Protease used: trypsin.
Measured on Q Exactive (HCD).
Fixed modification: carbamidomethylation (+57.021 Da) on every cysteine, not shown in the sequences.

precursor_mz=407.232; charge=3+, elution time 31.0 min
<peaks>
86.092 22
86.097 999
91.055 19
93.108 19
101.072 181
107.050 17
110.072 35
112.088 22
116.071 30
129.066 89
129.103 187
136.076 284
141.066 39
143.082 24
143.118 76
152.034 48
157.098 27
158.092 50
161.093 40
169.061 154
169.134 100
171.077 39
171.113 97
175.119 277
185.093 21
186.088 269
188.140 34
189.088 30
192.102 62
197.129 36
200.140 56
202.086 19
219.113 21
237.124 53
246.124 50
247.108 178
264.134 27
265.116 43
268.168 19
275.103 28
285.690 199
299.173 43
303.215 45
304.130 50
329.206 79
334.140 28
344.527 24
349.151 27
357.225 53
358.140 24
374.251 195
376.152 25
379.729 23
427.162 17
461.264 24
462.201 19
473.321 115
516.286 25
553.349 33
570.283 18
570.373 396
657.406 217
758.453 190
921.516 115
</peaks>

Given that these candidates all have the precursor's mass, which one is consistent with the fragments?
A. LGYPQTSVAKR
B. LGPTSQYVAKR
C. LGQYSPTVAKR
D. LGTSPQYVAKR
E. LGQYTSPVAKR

E (LGQYTSPVAKR). The b and y ions that match come to 5 for A, 6 for B, 10 for C, 5 for D and 14 for E.

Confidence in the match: confident
Explained peaks: 86.097 is Imm-L/I; 101.072 is Imm-Q; 112.088 is Imm-R-NH3; 136.076 is Imm-Y; 143.118 is a(2); 157.098 is internal SP-CO; 158.092 is y(1)-NH3; 161.093 is internal TS-CO; 169.134 is internal PV-CO; 171.077 is internal TS-H2O; 171.113 is b(2); 175.119 is y(1); 185.093 is internal SP; 186.088 is internal GQ; 189.088 is internal TS; 197.129 is internal PV; 200.140 is internal AK; 237.124 is internal YT-CO; 247.108 is internal YT-H2O; 265.116 is internal YT; 268.168 is internal PVA; 285.690 is y(5) 2+; 299.173 is b(3); 303.215 is y(2); 329.206 is y(6) 2+; 349.151 is internal GQY; 357.225 is y(3)-NH3; 374.251 is y(3); 379.729 is y(7) 2+; 461.264 is y(8) 2+; 473.321 is y(4); 516.286 is y(9)-H2O 2+; 553.349 is y(5)-NH3; 570.373 is y(5); 657.406 is y(6); 758.453 is y(7); 921.516 is y(8)